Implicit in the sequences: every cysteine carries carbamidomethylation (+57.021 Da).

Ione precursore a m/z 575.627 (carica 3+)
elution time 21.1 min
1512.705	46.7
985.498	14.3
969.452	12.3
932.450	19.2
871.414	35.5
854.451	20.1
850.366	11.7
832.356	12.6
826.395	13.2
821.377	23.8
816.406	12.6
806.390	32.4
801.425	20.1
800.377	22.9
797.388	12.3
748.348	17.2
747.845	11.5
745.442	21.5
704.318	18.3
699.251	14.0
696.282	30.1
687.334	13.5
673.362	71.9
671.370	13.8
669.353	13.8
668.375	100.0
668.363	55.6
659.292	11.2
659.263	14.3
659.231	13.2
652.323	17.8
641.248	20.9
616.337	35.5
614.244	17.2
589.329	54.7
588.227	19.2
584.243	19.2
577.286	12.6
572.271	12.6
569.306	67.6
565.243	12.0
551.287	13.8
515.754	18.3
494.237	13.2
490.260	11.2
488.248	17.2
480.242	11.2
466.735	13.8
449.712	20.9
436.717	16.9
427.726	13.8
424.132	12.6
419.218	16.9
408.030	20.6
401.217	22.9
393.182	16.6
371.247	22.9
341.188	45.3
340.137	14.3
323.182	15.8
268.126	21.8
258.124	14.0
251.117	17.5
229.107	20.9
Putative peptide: IVKGDN(+0.98)GDAWVEVHGK
Conf.: more likely than not
Precursor neutral mass: 1723.859 Da
Matched peaks: 341.19 -> y3; 569.31 -> y5; 668.38 -> y6; 854.45 -> y7; 427.73 -> y7²⁺; 1512.71 -> y14; 806.39 -> y15²⁺; 800.38 -> b8; 871.41 -> b9; 323.18 -> y3-H2O; 551.29 -> y5-H2O; 419.22 -> y7-NH3²⁺; 747.85 -> y14-H2O²⁺; 748.35 -> y14-NH3²⁺; 797.39 -> y15-H2O²⁺

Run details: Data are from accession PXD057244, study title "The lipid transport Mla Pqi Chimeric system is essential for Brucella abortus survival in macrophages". The sample comes from Brucella abortus. Sample conditions: material: cell lysate; extract: Strep-tag affinity pull-down of MpcA (MagStrep XT beads). Proteolysis: trypsin. These spectra were measured on timsTOF Pro.